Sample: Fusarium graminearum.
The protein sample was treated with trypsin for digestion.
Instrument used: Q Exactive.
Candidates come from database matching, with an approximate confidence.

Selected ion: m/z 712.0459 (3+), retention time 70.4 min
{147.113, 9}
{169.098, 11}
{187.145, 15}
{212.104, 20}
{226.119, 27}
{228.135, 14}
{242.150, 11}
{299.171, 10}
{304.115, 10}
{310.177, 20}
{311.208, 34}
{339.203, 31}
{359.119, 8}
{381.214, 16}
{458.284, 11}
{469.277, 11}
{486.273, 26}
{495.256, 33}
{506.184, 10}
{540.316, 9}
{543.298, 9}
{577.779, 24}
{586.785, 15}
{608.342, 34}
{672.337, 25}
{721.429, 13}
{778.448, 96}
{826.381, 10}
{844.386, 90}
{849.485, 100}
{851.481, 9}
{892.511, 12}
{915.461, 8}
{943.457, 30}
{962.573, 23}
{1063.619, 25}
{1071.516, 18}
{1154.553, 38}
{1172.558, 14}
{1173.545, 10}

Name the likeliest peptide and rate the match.
* PAGIFGEGDVQTLAGILNAYK (prob. 0.99)

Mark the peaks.
y1 147.113, b2 169.098, b3 226.119, int VQ 228.135, int AGI 242.150, int LNA 299.171, y2 310.177, a4 311.208, b4 339.203, int GEGD 359.119, y3 381.214, b5 486.273, y4 495.256, b6 543.298, y5 608.342, b7 672.337, y6 721.429, y7 778.448, b9-H2O 826.381, b9 844.386, y8 849.485, a10 915.461, b10 943.457, y9 962.573, y10 1063.619, b11 1071.516, b12-H2O 1154.553, b12 1172.558

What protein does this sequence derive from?
Sterol-4-alpha-carboxylate 3-dehydrogenase ERG26, decarboxylating (FUG_LOCUS257675, A0A4U9EP75, Gibberella zeae), residues 228 to 248.